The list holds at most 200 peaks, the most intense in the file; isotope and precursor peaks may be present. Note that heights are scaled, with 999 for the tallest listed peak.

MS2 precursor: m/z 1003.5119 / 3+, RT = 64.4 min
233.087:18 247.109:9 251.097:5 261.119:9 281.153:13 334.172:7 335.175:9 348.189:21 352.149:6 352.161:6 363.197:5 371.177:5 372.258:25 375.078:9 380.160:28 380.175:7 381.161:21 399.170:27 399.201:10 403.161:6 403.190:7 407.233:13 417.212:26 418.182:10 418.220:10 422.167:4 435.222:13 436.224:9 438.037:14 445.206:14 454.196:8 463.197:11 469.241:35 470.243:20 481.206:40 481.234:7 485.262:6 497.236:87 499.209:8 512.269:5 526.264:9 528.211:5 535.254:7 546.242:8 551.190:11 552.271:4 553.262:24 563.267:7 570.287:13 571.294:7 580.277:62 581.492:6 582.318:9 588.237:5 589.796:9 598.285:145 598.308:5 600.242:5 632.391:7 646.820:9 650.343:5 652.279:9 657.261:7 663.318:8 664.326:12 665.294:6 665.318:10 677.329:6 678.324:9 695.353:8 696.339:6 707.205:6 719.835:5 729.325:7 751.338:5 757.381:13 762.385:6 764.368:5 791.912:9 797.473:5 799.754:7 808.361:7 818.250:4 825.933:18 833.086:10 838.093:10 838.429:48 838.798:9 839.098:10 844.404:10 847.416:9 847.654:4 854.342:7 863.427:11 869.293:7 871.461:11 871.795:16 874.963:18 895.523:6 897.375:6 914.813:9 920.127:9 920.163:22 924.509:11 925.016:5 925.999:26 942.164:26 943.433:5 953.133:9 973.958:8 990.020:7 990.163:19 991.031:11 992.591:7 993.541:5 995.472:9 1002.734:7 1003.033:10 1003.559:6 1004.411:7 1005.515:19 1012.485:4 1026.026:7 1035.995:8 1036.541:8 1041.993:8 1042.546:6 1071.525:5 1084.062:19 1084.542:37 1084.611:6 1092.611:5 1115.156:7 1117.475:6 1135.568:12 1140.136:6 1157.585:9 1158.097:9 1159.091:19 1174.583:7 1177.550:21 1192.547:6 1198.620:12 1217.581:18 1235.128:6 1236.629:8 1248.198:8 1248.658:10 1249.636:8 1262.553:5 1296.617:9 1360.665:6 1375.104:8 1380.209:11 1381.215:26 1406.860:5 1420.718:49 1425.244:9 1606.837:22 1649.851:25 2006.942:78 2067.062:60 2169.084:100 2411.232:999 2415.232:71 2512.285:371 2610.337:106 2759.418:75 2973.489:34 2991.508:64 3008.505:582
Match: YSFVTPFTSMVVTKPQGEDSQVAHKPK (0.90)
Formula: C136H210N34O41S | Intensity explained: 57%
Peak labels:
b2-H2O 233.087
b2 251.097
int(SFV) 334.172
int(FVT) 348.189
y3 372.258
b3-H2O 380.160
int(SFVT) 435.222
a4 469.241
a4 iso1 470.243
b4 497.236
a5 570.287
a5 iso1 571.294
b5-H2O 580.277
y11-NH3 2+ 589.796
b5 598.285
y11 2+ 598.308
int(PFTSMV) 663.318
b6-H2O 677.329
y16 2+ 874.963
y17 2+ 924.509
y17 2+ iso1 925.016
y18 2+ 990.020
b9-H2O 1012.485
y20 2+ 1084.062
y21 2+ 1157.585
y13 1420.718
y15 1649.851
y22 2411.232
y23 2512.285
p 3008.505

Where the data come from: Digestion: trypsin. The data come from timsTOF Pro.